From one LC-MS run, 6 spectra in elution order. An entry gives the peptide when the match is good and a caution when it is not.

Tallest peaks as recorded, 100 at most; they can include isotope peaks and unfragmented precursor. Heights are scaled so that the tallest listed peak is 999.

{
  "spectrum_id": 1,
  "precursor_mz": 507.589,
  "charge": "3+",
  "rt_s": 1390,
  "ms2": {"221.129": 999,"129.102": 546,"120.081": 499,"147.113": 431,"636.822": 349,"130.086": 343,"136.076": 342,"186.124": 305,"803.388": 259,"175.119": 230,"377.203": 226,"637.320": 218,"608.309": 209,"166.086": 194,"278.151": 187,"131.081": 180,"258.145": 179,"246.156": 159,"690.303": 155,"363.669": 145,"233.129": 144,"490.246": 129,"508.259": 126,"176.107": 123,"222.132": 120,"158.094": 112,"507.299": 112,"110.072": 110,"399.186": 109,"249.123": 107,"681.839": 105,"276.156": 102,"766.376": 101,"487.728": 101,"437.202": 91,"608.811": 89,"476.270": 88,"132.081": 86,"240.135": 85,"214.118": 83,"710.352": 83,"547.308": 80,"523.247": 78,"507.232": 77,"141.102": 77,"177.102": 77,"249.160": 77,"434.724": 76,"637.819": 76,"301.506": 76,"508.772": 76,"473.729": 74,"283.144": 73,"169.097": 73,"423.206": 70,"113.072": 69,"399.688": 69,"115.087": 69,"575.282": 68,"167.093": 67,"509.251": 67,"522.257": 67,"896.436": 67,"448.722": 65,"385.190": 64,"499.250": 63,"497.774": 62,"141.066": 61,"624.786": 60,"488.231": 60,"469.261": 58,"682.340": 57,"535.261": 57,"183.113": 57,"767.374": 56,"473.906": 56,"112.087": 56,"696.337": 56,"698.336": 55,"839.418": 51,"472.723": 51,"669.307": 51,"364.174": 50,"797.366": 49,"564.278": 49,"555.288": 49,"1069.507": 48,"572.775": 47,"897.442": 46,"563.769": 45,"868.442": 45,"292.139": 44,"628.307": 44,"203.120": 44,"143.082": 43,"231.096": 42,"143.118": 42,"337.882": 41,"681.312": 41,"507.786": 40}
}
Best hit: TFYDRPH(cam)AVTEK
Conf.: 65%
Lower-ranked matches: TFYD(cam)RPHAVTEK 10%
These differ only in where the modification sits.
Precursor neutral mass: 1519.745 Da
Interpreted peaks (best match): 110.072 is Imm-H, 112.087 is Imm-R-NH3, 120.081 is Imm-F, 129.102 is y1-H2O+, 130.086 is y1-NH3+, 136.076 is Imm-Y, 147.113 is y1+, 221.129 is a2+, 222.132 is a2+ M+1, 249.123 is b2+, 258.145 is y2-H2O+, 276.156 is y2+, 377.203 is y3+, 473.906 is y11+++, 476.270 is y4+, 487.728 is b7++, 488.231 is b7++ M+1, 497.774 is y8++, 523.247 is b8++, 547.308 is y5+, 555.288 is y9++, 563.769 is b9-H2O++, 572.775 is b9++, 628.307 is y10-NH3++, 636.822 is y10++, 637.320 is y10++ M+1, 637.819 is y10++ M+2, 710.352 is y11++

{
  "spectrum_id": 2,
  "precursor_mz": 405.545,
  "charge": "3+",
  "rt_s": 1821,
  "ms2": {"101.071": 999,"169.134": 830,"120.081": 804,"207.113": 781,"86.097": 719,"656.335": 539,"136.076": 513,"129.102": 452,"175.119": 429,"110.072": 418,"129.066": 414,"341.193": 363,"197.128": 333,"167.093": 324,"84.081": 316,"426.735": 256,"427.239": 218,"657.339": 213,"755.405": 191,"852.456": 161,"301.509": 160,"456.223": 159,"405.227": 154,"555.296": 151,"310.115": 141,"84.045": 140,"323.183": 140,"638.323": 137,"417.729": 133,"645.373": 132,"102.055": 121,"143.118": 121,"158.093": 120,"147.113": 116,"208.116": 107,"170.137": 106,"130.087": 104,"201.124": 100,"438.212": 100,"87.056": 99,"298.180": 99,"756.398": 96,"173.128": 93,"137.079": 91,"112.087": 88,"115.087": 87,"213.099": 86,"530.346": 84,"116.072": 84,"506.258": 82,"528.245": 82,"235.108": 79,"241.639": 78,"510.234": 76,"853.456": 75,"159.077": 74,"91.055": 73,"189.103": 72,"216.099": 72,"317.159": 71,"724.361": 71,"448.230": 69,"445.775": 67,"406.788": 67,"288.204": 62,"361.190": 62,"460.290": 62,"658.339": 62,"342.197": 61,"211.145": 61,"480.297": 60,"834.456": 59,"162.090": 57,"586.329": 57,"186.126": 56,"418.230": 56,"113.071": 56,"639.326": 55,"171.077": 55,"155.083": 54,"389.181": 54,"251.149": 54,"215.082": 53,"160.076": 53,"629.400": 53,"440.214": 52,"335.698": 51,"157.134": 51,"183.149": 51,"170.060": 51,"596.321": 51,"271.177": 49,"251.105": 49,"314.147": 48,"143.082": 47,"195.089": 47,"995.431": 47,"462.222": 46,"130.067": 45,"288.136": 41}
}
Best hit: GASFPVTVDH(cam)K
Conf.: 75%
Precursor neutral mass: 1213.613 Da
Interpreted peaks: 84.081 is Imm-K-NH3, 101.071 is a2+, 110.072 is Imm-H, 120.081 is Imm-F, 129.066 is b2+, 129.102 is y1-H2O+, 130.087 is y1-NH3+, 147.113 is y1+, 216.099 is b3+, 323.183 is y2-H2O+, 341.193 is y2+, 342.197 is y2+ M+1, 417.729 is y7-H2O++, 418.230 is y7-H2O++ M+1, 426.735 is y7++, 427.239 is y7++ M+1, 438.212 is y3-H2O+, 456.223 is y3+, 510.234 is internal TVDH(cam), 555.296 is y4+, 638.323 is y5-H2O+, 639.326 is y5-H2O+ M+1, 656.335 is y5+, 657.339 is y5+ M+1, 658.339 is y5+ M+2, 755.405 is y6+, 834.456 is y7-H2O+, 852.456 is y7+, 853.456 is y7+ M+1

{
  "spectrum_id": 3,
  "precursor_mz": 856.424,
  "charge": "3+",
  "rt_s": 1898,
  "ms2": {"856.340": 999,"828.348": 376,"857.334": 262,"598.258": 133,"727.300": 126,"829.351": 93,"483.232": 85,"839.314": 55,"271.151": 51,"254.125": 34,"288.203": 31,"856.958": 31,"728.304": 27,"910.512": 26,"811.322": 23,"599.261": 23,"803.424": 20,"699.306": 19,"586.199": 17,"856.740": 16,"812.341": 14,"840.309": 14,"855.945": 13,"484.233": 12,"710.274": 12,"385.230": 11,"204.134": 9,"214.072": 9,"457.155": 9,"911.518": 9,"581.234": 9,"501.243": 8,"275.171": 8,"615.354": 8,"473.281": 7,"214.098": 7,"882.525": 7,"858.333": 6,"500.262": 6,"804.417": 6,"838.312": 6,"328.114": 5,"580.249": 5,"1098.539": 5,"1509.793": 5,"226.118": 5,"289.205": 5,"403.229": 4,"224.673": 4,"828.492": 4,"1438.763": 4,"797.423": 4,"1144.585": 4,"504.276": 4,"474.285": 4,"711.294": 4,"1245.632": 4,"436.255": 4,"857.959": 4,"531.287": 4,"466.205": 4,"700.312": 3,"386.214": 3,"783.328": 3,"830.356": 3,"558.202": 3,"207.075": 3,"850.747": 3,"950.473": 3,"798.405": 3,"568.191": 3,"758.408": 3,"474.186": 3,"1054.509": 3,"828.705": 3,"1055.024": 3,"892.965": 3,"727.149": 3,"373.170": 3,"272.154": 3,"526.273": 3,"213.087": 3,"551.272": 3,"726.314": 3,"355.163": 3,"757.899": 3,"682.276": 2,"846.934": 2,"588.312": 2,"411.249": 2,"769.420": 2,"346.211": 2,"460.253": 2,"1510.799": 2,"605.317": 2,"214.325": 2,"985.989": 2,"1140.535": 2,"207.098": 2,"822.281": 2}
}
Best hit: AATESHADVGDKANDAIRVN(deam)GADLR
Conf.: 25%
Precursor neutral mass: 2566.250 Da
Interpreted peaks: 226.118 is b3-H2O+, 288.203 is y2+, 289.205 is y2+ M+1, 355.163 is b4-H2O+, 373.170 is b4+, 403.229 is y3+, 531.287 is y5+, 783.328 is b8+, 850.747 is parent-NH3+++, 892.965 is y17++, 950.473 is y18++, 985.989 is y19++, 1054.509 is y20++, 1140.535 is b23++

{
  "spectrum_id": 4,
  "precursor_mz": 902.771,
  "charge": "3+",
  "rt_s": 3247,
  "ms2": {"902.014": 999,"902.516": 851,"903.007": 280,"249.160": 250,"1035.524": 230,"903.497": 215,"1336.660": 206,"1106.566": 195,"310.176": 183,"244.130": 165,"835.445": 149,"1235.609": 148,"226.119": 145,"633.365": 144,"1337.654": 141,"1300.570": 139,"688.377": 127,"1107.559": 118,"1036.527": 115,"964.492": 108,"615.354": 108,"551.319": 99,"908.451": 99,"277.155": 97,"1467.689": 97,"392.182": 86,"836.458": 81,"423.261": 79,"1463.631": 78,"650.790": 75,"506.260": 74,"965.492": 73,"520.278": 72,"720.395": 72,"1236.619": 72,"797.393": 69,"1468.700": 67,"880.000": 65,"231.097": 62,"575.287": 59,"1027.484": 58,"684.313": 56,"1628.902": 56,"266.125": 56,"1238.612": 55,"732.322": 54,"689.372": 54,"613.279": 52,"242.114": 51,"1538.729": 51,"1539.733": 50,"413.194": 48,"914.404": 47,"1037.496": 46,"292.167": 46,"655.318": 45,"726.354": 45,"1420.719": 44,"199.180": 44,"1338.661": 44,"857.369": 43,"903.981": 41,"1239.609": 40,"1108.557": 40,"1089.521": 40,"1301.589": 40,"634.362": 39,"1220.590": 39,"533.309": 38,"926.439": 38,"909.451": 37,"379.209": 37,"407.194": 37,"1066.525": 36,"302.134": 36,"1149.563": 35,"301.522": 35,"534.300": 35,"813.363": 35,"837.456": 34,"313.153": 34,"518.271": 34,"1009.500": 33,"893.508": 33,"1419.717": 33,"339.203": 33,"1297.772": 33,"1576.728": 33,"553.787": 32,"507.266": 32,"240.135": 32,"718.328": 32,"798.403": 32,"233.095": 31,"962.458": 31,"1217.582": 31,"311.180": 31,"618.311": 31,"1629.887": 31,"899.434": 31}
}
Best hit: LYDKLSGMTGTAMTEAAEFHQIYK picked at isotope +1
Conf.: 99%
Precursor neutral mass: 2705.291 Da (M+1 peak)
Interpreted peaks: 231.097 is internal TE, 233.095 is internal MT, 244.130 is internal DK, 249.160 is a2+, 266.125 is internal HQ, 277.155 is b2+, 292.167 is y2-H2O+, 302.134 is internal TEA, 310.176 is y2+, 311.180 is y2+ M+1, 379.209 is internal HQI, 392.182 is b3+, 407.194 is internal YDK, 413.194 is internal FHQ, 423.261 is y3+, 518.271 is y8++, 520.278 is b4+, 533.309 is y4-H2O+, 534.300 is y4-NH3+, 551.319 is y4+, 553.787 is y9++, 575.287 is b11-H2O++, 615.354 is b5-H2O+, 618.311 is y10++, 633.365 is b5+, 688.377 is y5+, 720.395 is b6+, 835.445 is y6+, 899.434 is y16++, 908.451 is b8+, 909.451 is b8+ M+1, 964.492 is y7+, 965.492 is y7+ M+1, 1009.500 is b9+, 1035.524 is y8+, 1036.527 is y8+ M+1, 1066.525 is b10+, 1106.566 is y9+, 1107.559 is y9+ M+1, 1108.557 is y9+ M+2, 1149.563 is b11-H2O+, 1217.582 is y10-H2O+, 1220.590 is b12-H2O+, 1235.609 is y10+, 1236.619 is y10+ M+1, 1238.612 is b12+, 1239.609 is b12+ M+1, 1336.660 is y11+, 1337.654 is y11+ M+1, 1338.661 is y11+ M+2, 1467.689 is y12+, 1468.700 is y12+ M+1, 1538.729 is y13+, 1539.733 is y13+ M+1

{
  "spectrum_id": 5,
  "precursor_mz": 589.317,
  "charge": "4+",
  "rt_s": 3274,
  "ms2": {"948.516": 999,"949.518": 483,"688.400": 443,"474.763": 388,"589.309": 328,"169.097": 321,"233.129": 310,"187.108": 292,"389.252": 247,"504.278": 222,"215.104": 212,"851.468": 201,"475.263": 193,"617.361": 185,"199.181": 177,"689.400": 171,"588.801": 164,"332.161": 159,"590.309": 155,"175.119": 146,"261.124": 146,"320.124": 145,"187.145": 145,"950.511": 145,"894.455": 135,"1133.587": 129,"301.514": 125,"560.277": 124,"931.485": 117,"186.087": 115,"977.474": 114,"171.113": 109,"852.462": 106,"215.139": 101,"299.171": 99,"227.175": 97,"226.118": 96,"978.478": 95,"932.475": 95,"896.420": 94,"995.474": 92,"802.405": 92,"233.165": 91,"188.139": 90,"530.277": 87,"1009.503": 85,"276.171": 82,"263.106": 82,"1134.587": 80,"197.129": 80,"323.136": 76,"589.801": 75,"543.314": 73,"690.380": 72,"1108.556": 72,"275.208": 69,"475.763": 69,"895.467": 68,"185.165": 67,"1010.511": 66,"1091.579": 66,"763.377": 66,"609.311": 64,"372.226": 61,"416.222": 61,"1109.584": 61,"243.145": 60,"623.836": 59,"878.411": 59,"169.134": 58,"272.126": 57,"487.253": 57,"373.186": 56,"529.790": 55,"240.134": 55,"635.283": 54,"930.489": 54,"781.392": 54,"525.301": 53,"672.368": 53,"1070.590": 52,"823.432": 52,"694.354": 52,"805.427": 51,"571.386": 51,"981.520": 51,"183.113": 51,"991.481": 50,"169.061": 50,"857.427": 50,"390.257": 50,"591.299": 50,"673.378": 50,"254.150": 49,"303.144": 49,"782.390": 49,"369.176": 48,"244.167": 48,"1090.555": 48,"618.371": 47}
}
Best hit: VN(deam)GFFKEATLLGQPYALDNKK
Conf.: 95%
Precursor neutral mass: 2353.239 Da
Interpreted peaks: 171.113 is internal LG, 186.087 is internal GQ, 187.108 is a2+, 187.145 is internal TL-CO, 197.129 is internal TL-H2O, 199.181 is internal LL-CO, 215.104 is b2+, 215.139 is internal TL, 226.118 is internal QP, 227.175 is internal LL, 233.129 is internal PY-CO, 243.145 is internal NK, 261.124 is internal PY, 272.126 is b3+, 275.208 is y2+, 276.171 is internal FK, 299.171 is internal LGQ, 320.124 is internal N(deam)GF, 332.161 is internal PYA, 372.226 is y3-NH3+, 389.252 is y3+, 390.257 is y3+ M+1, 474.763 is y8++, 475.263 is y8++ M+1, 475.763 is y8++ M+2, 487.253 is y4-NH3+, 504.278 is y4+, 529.790 is y9-H2O++, 530.277 is y9-NH3++, 617.361 is y5+, 623.836 is y11++, 688.400 is y6+, 689.400 is y6+ M+1, 694.354 is b6+, 851.468 is y7+, 894.455 is b8+, 930.489 is y8-H2O+, 931.485 is y8-NH3+, 948.516 is y8+, 949.518 is y8+ M+1, 977.474 is b9-H2O+, 978.478 is b9-H2O+ M+1, 995.474 is b9+, 1070.590 is y19++, 1090.555 is b10-H2O+, 1108.556 is b10+, 1133.587 is y10+, 1134.587 is y10+ M+1

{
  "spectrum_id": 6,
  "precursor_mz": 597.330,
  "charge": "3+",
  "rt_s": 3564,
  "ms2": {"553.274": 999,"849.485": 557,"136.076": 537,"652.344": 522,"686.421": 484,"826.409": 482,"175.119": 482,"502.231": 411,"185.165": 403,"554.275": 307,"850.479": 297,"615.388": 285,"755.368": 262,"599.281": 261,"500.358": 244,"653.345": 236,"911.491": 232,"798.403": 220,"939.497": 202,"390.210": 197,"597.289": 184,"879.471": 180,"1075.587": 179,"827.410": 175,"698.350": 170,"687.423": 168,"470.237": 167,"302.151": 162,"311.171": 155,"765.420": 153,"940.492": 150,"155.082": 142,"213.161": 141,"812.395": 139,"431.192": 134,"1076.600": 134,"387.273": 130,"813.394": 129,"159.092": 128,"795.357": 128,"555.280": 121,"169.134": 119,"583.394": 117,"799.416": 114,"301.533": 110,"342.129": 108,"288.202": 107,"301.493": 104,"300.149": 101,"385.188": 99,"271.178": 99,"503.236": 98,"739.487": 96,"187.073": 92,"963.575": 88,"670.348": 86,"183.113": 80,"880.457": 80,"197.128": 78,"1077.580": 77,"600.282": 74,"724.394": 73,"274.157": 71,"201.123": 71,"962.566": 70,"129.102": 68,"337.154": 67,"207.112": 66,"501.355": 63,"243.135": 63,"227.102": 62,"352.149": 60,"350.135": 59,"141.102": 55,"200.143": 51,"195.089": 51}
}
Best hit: RTPDEVGALYADLVLR picked at isotope +2
Conf.: 99%
Precursor neutral mass: 1788.968 Da (M+2 peak)
Interpreted peaks: 136.076 is Imm-Y, 175.119 is y1+, 271.178 is y2-NH3+, 288.202 is y2+, 342.129 is internal PDE, 350.135 is internal YAD, 387.273 is y3+, 470.237 is b4+, 500.358 is y4+, 599.281 is b5+, 600.282 is b5+ M+1, 615.388 is y5+, 686.421 is y6+, 687.423 is y6+ M+1, 698.350 is b6+, 755.368 is b7+, 826.409 is b8+, 827.410 is b8+ M+1, 849.485 is y7+, 911.491 is a9+, 939.497 is b9+, 940.492 is b9+ M+1, 962.566 is y8+, 963.575 is y8+ M+1

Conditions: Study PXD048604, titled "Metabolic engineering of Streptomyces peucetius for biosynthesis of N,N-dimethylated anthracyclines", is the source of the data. The sample originates from Streptomyces peucetius subsp. caesius. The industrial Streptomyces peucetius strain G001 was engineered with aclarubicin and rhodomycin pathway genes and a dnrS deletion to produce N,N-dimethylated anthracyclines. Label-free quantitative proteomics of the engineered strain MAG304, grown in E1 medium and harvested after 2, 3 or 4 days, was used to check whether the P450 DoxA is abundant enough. Proteolysis: trypsin. Instrument used: Q Exactive HF. Fragmentation used: HCD.